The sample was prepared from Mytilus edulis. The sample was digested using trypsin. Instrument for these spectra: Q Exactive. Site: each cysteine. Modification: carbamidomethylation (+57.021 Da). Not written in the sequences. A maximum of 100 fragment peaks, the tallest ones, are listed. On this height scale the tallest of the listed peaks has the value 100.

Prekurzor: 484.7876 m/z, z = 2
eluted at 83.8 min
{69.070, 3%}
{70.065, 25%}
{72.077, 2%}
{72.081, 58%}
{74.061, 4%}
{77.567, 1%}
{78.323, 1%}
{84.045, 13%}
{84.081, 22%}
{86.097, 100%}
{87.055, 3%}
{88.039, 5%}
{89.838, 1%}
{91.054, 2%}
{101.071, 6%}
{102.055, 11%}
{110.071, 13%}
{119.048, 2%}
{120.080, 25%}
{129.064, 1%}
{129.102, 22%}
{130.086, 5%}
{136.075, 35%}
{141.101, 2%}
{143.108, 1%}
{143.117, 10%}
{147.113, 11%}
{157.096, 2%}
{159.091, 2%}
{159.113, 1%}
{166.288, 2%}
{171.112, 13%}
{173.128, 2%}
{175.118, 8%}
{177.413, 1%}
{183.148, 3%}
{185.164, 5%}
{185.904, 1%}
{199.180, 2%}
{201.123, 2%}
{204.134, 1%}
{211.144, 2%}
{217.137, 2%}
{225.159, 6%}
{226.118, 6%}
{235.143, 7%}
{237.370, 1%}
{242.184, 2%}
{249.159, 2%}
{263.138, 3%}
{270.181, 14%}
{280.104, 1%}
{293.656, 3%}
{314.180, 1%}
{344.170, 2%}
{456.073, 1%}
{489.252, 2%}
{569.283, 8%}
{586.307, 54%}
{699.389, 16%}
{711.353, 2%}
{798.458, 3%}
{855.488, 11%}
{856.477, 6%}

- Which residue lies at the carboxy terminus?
  It is arginine (R).

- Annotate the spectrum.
  y1 at 175.12 | y3 at 489.25 | y4 at 586.31 | y4 2+ at 293.66 | y5 at 699.39 | y6 at 798.46 | y7 at 855.49 | b2 at 171.11 | b3 at 270.18 | y2-NH3 at 344.17 | y4-NH3 at 569.28 | a2 at 143.12 | a3 at 242.18 | internal GV-CO at 129.10 | internal GV at 157.10 | internal IP-CO at 183.15 | internal IP at 211.14 | internal PQ at 226.12 | P immonium at 70.07 | V immonium at 72.08 | Q-NH3 immonium at 84.05 | L/I immonium at 86.10 | Q immonium at 101.07 | W immonium at 159.09

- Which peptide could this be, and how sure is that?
  IGVIPQWR
Certainty: 99%

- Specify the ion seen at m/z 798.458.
  The m/z 798.458 peak is y6, meaning the last 6 residues (VIPQWR), charge 1+.